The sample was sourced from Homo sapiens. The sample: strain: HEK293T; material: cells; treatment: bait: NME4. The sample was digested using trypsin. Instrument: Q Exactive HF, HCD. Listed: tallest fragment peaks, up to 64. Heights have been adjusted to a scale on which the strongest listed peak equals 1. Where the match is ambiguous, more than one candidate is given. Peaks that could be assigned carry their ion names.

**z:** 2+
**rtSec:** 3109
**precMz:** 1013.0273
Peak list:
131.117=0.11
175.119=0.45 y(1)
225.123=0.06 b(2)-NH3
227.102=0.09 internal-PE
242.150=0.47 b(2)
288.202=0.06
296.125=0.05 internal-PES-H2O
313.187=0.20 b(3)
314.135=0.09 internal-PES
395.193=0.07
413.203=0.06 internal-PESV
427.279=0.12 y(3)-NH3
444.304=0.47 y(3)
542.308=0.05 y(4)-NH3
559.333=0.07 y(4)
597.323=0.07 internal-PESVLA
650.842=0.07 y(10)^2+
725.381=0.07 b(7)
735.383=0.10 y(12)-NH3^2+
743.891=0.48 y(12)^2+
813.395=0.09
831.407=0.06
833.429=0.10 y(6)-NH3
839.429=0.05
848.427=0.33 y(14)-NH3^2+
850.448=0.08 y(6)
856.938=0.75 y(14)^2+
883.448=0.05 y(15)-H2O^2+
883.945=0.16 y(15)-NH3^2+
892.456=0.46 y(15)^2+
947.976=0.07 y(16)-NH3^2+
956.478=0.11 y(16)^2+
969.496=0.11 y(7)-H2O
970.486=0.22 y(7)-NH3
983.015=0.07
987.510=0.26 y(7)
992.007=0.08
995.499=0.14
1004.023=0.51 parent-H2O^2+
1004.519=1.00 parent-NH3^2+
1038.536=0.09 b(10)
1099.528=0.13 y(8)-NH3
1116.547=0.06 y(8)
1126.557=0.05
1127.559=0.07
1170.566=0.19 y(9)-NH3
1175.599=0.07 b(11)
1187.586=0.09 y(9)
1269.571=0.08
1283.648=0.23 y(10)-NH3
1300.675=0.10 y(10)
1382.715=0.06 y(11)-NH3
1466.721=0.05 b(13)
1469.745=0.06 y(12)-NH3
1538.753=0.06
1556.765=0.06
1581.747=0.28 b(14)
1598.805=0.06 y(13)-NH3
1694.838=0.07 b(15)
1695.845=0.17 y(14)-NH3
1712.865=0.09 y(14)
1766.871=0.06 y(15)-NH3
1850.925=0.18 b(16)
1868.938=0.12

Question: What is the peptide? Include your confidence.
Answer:
* LQAPESVLAEHYQDLRR | 0.99

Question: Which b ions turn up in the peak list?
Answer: b2, b3, b7, b10, b11, b13, b14, b15 and b16.

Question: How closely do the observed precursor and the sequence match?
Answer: Expected m/z 1013.0292; deviation -1.9 ppm.

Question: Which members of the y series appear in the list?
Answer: y1, y3, y4, y6, y7, y8, y9, y10, y12, y14, y15 and y16.